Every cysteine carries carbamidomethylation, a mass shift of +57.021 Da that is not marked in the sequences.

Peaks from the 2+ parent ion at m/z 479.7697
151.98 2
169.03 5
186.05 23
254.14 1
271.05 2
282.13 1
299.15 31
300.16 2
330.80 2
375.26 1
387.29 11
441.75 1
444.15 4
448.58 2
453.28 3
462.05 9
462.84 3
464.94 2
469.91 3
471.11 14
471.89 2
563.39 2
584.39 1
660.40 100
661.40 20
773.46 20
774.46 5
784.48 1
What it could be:
#1 GQLPSTSIR, probability 99%
Mods: none
Chemical formula: C40H71N13O14
Monoisotopic mass: 957.5243 Da
Share of listed intensity explained: 86%
Cleavages seen: 4 of 8
Measured neutral mass: 957.525 Da
Termini: one end was not made by the enzyme
Stretches of unproven order: G1-Q2, P4-T6, S7-I8
Annotated peaks:
- 375.26: y3
- 660.40: y6
- 330.80: y6(2+)
- 773.46: y7
- 387.29: y7(2+)
- 186.05: b2
- 299.15: b3
- 584.39: b6
- 784.48: b8
- 169.03: b2-NH3
- 282.13: b3-NH3
- 471.11: precursor-H2O(2+)
- 661.40: y6+i
- 774.46: y7+i

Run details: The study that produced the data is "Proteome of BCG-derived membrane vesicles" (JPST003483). Sampled organism(s): Mycobacterium tuberculosis variant bovis BCG. The sample: strain: BCG; material: membrane vesicles; extract: SDS-PAGE in-gel tryptic digest. For digestion, trypsin was used. MS/MS acquired on LTQ Orbitrap Velos Pro. Low-resolution MS/MS; allow 0.5 m/z on fragment masses.